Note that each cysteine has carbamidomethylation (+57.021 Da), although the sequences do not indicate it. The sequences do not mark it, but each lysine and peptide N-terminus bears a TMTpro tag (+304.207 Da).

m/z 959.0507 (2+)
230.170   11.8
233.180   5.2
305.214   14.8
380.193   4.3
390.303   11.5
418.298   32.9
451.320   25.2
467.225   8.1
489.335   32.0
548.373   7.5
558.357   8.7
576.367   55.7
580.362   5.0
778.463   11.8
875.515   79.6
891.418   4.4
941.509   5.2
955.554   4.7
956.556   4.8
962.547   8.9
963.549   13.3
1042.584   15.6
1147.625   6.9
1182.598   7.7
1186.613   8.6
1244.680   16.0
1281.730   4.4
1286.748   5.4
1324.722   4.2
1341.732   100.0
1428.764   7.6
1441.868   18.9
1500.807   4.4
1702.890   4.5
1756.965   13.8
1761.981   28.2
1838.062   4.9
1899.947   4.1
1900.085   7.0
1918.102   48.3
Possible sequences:
1) LASPPGQSPPTEK: 99%
Mods: only the fixed ones
Formula: C73[13C]14H143N17[15N]4O26
Backbone bonds with an ion: 10 of 12
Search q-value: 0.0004
Species: Python bivittatus
Precursor neutral mass: 1916.087 Da
Identified fragments:
305.214,cleaved tag
380.193,PPGQ internal
390.303,a_1
418.298,b_1
451.320,y_1
467.225,PPGQS internal
489.335,b_2
548.373,a_3
558.357,b_3-H2O
576.367,b_3
580.362,y_2
778.463,y_4
875.515,y_5
955.554,b_7
956.556,b_7 isotope
962.547,y_6
1042.584,b_8
1147.625,y_8
1244.680,y_9
1341.732,y_10
1428.764,y_11

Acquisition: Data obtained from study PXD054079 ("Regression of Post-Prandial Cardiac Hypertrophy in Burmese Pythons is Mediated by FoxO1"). The sample derives from Python bivittatus. Sample details: material: heart ventricle tissue; mixed: pooled feeding timepoints (TMT multiplex). For digestion, trypsin was used. The instrument used was Q Exactive HF-X. Charge deconvolution was applied to those fragments whose charge was readable.